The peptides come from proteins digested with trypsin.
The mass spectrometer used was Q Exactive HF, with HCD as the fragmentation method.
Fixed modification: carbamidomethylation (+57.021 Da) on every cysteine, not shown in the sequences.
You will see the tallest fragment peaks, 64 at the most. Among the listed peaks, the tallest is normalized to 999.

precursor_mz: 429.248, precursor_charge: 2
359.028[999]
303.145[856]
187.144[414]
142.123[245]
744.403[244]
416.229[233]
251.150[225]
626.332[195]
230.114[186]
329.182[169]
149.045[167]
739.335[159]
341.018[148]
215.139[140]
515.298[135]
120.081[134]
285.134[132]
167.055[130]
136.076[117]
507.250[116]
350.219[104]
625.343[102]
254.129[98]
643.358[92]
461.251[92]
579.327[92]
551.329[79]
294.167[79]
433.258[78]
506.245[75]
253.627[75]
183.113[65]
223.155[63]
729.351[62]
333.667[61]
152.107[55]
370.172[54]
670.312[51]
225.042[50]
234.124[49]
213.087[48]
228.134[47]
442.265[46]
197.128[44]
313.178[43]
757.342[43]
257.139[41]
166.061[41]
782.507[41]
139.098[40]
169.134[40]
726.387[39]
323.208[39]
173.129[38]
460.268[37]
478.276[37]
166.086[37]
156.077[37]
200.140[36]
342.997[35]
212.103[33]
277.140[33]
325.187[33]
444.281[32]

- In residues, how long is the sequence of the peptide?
  The peptide is 7 residues long.

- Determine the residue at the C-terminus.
  F, phenylalanine.

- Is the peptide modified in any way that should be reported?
  No reportable modification.

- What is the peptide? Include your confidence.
  ITQVLHF - almost certain

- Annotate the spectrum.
  166.09  y1
303.15  y2
416.23  y3
515.30  y4
643.36  y5
744.40  y6
215.14  b2
442.27  b4
285.13  y2-H2O
626.33  y5-NH3
726.39  y6-H2O
197.13  b2-H2O
325.19  b3-H2O
187.14  a2
329.18  int TQV
350.22  int VLH
478.28  int QVLH
120.08  imm(F)

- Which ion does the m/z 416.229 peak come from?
  You are looking at y3 at m/z 416.229, which corresponds to the last 3 residues (LHF), charge 1+.

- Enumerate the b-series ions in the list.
  b2 and b4.

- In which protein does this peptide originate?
  Complement C4-A (C4A, P0C0L4), residues 1647 to 1653 (shared; other genes: 1).